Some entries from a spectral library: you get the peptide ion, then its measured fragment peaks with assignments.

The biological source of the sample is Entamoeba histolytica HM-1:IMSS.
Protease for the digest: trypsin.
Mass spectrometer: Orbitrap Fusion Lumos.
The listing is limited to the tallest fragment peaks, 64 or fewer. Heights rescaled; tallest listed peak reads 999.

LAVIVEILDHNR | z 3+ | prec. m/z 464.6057
<peaks>
157.134 | 728 a(2)
171.113 | 204 AV internal
185.128 | 799 b(2)
185.165 | 999 VI-CO internal
195.100 | 235
201.124 | 281 VE-CO internal
213.160 | 742 VI internal
229.118 | 307 VE internal
229.989 | 98
239.175 | 139
284.196 | 252 b(3)
289.161 | 164 y(2)
333.462 | 87
342.203 | 244 IVE internal
361.026 | 206
384.211 | 263 y(6)++
426.221 | 761 y(3)
431.088 | 235
439.729 | 100 y(7)-H2O++
448.734 | 283 y(7)++
498.268 | 260 y(8)++
541.245 | 413 y(4)
554.808 | 167 y(9)++
654.333 | 685 y(5)
767.416 | 532 y(6)
879.436 | 147 y(7)-NH3
896.457 | 779 y(7)
995.524 | 827 y(8)
1108.611 | 95 y(9)
1268.448 | 101
1331.569 | 111
</peaks>
Estimated probability: 99%

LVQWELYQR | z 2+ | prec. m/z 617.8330
<peaks>
129.066 | 50
129.102 | 342
130.065 | 77
130.086 | 179
136.076 | 393 immonium Y
147.113 | 290
157.133 | 117
159.092 | 65 immonium W
175.119 | 290 y(1)
183.149 | 47
185.129 | 73
185.140 | 62
185.165 | 856 a(2)
197.128 | 59
199.181 | 51
211.144 | 59
213.160 | 325 b(2)
216.098 | 79
218.150 | 108
226.082 | 43
228.134 | 122 VQ internal
244.093 | 87
244.213 | 743
260.197 | 102
269.140 | 47
270.124 | 94
270.193 | 150
286.152 | 61 y(2)-NH3
287.150 | 83
297.135 | 46
298.119 | 117
300.203 | 263
303.177 | 111 y(2)
312.204 | 93
329.181 | 56
340.198 | 161
341.220 | 139 b(3)
372.151 | 84
427.161 | 109
428.226 | 51
466.240 | 304 y(3)
502.751 | 479 y(7)-H2O++
527.297 | 45 b(4)
579.325 | 374 y(4)
596.672 | 77
597.004 | 51
637.320 | 111
656.882 | 59
690.355 | 69 y(5)-H2O
707.909 | 59
708.365 | 497 y(5)
721.403 | 71
721.906 | 133
750.403 | 135
785.933 | 49
857.474 | 63
863.486 | 64
884.421 | 58
894.446 | 999 y(6)
1004.495 | 113 y(7)-H2O
1005.481 | 260 y(7)-NH3
1022.504 | 728 y(7)
1121.573 | 95 y(8)
1130.583 | 41
</peaks>
Estimated probability: 99%